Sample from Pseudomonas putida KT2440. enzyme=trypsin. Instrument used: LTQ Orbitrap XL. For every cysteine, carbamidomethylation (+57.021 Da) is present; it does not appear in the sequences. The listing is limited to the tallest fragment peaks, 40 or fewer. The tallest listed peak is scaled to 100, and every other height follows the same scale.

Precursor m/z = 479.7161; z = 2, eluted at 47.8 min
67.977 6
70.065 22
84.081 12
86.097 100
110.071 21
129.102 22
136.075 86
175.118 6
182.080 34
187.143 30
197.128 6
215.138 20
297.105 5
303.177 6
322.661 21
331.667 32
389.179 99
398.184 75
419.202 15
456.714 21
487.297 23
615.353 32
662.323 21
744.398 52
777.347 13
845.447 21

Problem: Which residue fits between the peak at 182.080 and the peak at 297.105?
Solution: A gap of 115.025 fits aspartate (D), residue mass 115.027.

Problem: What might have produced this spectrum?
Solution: RFDKDDY, strong

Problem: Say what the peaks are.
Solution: y(1) 182.080; y(2) 297.105; b(3) 419.202; b(5) 662.323; b(5)++ 331.667; b(6) 777.347; b(6)++ 389.179; b(5)-H2O++ 322.661; immonium K-NH3 84.081; immonium Y 136.075
Further peaks fit a co-eluting peptide: LTEQAIQR (2+), giving y(1) 175.118; b(2) 215.138; y(2) 303.177; y(4) 487.297; y(5) 615.353; y(6) 744.398; y(7) 845.447